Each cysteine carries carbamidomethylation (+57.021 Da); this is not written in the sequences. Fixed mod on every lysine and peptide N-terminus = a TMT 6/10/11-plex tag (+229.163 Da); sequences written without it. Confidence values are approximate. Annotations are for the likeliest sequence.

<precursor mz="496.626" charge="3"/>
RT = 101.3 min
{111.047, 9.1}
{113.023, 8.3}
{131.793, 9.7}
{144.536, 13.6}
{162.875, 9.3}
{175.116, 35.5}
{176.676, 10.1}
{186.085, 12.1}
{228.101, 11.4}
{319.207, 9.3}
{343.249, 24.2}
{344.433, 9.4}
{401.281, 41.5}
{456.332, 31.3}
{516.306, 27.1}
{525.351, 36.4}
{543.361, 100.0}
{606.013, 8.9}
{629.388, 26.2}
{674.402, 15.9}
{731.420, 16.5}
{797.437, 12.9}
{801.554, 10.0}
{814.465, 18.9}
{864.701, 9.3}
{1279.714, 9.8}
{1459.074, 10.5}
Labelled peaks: 175.116: y1 +R | 401.281: y3 +LL | 516.306: y4 +D | 629.388: y5 +L | 814.465: y7 +GQ | 343.249: b1 +L | 456.332: b2 +L | 543.361: b3 +S | 674.402: b4 +M | 731.420: b5 +G | 797.437: y7-NH3 | 525.351: b3-H2O | 186.085: internal GQ
Best candidate: LLSMGQLDLLR (prob. 0.99)
Modified residues: only the fixed ones; Elemental formula: C63[13C]4H119N16[15N]O18S; Calculated monoisotopic mass: 1486.8744 Da; Cleavages seen: 9 of 10; Protein: DNA-directed RNA polymerase III subunit RPC6 (Polr3f, Q921X6); Precursor neutral mass: 1486.856 Da

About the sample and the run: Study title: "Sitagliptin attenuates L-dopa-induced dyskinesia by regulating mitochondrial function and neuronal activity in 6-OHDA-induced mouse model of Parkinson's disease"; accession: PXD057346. In terms of species, the sample is from Mus musculus. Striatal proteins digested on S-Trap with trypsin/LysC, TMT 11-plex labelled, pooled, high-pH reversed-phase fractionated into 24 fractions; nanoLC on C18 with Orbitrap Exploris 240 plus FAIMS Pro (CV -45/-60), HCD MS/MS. Protein cleavage by trypsin. Instrument: Orbitrap Exploris 240 (fragmentation by HCD).